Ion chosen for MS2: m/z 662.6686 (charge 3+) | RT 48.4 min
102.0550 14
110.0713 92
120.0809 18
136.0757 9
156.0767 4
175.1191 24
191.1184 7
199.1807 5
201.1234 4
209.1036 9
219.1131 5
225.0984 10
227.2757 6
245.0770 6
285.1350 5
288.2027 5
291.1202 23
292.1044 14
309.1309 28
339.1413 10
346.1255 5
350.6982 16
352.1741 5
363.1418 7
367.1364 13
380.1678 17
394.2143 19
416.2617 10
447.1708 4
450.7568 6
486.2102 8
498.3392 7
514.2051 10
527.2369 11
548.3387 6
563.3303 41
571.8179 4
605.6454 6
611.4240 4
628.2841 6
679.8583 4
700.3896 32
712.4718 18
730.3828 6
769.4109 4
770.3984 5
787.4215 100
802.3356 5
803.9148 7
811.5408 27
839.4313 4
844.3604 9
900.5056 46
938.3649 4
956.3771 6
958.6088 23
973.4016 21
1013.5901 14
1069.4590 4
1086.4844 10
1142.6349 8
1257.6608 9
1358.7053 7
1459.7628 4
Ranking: {"GNHAFTTDELISHFQLR": 0.99}
PTMs: none | Theoretical neutral mass: 1984.9755 Da | Intensity explained: 82% | Observed mass: 1984.984 Da | Residues the ladder does not order: G1-N2
Assignments: 787.4215 is y6, 110.0713 is imm. H, 900.5056 is y7, 563.3303 is y4, 700.3896 is y5, 309.1309 is b3, 175.1191 is y1, 291.1202 is b3-18, 973.4016 is b9, 394.2143 is y6^2+, 120.0809 is imm. F, 380.1678 is b4, 350.6982 is y5^2+, 292.1044 is b3-17, 1013.5901 is y8, 102.0550 is imm. E, 527.2369 is b5, 225.0984 is internal SH, 416.2617 is y3, 1086.4844 is b10, 1257.6608 is y10, 844.3604 is b8, 209.1036 is internal HA, 1142.6349 is y9, 1358.7053 is y11, 191.1184 is internal AF-28, 803.9148 is y13^2+, 363.1418 is b4-17, 450.7568 is y7^2+, 245.0770 is internal DE, 956.3771 is b9-17, 605.6454 is y15^3+, 628.2841 is b6, 730.3828 is y12^2+, 288.2027 is y2, 346.1255 is internal TDE, 285.1350 is internal HF, 770.3984 is y6-17, 352.1741 is a4, 219.1131 is internal AF, 769.4109 is y6-18, 447.1708 is internal TTDE, 571.8179 is y9^2+, 201.1234 is internal IS, 1459.7628 is y12, 839.4313 is y14^2+, 679.8583 is y11^2+, 1069.4590 is b10-17

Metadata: The peptides result from digestion with trypsin. Fragmentation type: HCD.